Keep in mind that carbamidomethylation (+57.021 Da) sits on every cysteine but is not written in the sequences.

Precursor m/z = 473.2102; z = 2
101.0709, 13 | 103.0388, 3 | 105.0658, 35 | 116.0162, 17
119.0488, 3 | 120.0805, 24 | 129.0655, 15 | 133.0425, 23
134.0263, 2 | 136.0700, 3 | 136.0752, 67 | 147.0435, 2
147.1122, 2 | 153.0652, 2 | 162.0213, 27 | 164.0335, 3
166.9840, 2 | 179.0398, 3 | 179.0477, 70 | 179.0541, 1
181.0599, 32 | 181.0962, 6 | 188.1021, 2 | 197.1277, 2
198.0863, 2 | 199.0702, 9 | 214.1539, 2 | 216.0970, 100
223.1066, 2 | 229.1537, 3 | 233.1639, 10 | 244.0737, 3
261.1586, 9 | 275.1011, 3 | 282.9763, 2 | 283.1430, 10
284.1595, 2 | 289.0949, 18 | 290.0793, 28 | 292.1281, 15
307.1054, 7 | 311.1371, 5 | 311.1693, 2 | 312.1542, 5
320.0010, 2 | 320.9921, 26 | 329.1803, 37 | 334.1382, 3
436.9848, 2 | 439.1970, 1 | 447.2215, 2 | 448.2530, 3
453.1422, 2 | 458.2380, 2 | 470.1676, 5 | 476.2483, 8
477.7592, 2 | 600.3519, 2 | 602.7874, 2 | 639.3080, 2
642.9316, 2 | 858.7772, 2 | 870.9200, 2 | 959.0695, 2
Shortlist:
1) SQLFYQC: 98%
PTMs: only the fixed ones | Chemical formula: C42H60N10O13S | Precursor error: -0.4 ppm | Share of listed intensity explained: 69% | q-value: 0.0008 | Observed mass: 944.406 Da | Peptide ends: one end was not made by the enzyme | Residues whose order the peaks leave open: S1-Q2
Fragment ions: 216.0970 b2, 179.0477 y1, 136.0752 imm. Y, 329.1803 b3, 290.0793 y2-17, 120.0805 imm. F, 133.0425 imm. C(cam), 289.0949 y2-18, 292.1281 internal YQ, 101.0709 imm. Q, 283.1430 internal FY-28, 233.1639 internal LF-28, 261.1586 internal LF, 199.0702 b2-17, 476.2483 b4, 307.1054 y2, 311.1371 internal FY, 470.1676 y3, 312.1542 b3-17, 448.2530 a4, 311.1693 b3-18, 188.1021 a2, 458.2380 b4-18, 639.3080 b5, 453.1422 y3-17, 198.0863 b2-18, 439.1970 internal FYQ

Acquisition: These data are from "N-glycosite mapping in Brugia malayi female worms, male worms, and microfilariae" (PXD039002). The sample originates from Brugia malayi. Recorded for this sample: material: whole worms; time: adult female; treatment: PNGase F deglycosylation in 18O water; extract: total tryptic peptides (no enrichment). Protein cleavage by trypsin. The instrument was Q Exactive, and the fragmentation method was HCD.